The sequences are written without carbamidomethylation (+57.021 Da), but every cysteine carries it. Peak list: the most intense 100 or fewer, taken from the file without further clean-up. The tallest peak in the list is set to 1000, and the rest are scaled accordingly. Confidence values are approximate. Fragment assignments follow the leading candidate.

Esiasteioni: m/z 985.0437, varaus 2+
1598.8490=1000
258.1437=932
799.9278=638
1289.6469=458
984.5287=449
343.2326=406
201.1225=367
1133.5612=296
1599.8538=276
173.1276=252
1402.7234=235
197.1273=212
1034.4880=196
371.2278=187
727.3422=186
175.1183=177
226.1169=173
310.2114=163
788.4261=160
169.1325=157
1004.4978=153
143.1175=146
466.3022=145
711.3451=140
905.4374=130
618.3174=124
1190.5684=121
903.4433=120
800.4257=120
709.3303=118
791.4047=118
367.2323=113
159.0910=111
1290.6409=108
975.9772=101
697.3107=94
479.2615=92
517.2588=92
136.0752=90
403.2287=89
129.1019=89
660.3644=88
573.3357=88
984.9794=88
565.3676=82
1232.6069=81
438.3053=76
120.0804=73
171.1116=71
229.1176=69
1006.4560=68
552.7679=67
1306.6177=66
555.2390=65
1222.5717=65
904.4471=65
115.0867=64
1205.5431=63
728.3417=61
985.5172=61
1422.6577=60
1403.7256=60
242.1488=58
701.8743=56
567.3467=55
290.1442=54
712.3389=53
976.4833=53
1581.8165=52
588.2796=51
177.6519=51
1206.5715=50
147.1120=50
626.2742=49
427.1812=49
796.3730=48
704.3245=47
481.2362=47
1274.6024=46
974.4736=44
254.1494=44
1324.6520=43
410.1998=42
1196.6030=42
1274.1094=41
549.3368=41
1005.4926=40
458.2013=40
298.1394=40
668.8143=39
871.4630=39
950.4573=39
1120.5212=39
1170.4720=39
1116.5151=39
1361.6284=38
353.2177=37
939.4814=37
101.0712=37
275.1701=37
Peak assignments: y1 = 147.1120, y2 = 275.1701, y3 = 403.2287, y5 = 573.3357, y6 = 660.3644, y7 = 791.4047, y9 = 1034.4880, y10 = 1133.5612, y12 = 1289.6469, y13 = 1402.7234, y13 2+ = 701.8743, y15 = 1598.8490, y15 2+ = 799.9278, b2 = 201.1225, b3 = 258.1437, b4 = 371.2278, b6 = 567.3467, y1-H2O = 129.1019, y15-NH3 = 1581.8165, b4-H2O = 353.2177, b6-H2O = 549.3368, a2 = 173.1276, a4 = 343.2326, int. GI-CO = 143.1175, int. PV-CO = 169.1325, int. GI = 171.1116, int. PV = 197.1273, int. VE = 229.1176, int. LQ = 242.1488, int. IPV = 310.2114, int. VGIP = 367.2323, int. PVLGV = 466.3022, int. PVLGVV = 565.3676, imm Q = 101.0712, y15 2+ M+1 = 800.4257, y12 M+1 = 1290.6409, y13 M+1 = 1403.7256, y15 M+1 = 1599.8538
Assignment: TVGIPVLGVVENMSGLQQK (high)
Mods: none | Chemical formula: C86H149N23O27S | Precursor mass error: +0.7 ppm | Measured neutral mass: 1968.073 Da | Order taken from the database: T1-V2, P5-V6, G8-V9, E11-N12, G15-L16

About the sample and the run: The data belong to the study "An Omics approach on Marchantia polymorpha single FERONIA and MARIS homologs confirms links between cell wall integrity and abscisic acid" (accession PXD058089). The sample was obtained from Marchantia polymorpha. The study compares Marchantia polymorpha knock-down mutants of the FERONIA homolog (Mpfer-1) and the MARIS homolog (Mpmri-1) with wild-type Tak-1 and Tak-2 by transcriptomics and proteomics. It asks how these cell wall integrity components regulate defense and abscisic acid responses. Sample details: run type: fraction series; material: thallus with rhizoids; pooled conditions: Tak-1, Tak-2, Mpfer-1, Mpmri-1; extract: strong cation exchange fractionation; fraction: SCX fraction 8. Protein cleavage by trypsin. The instrument in this experiment was Q Exactive Plus; ions were fragmented by HCD.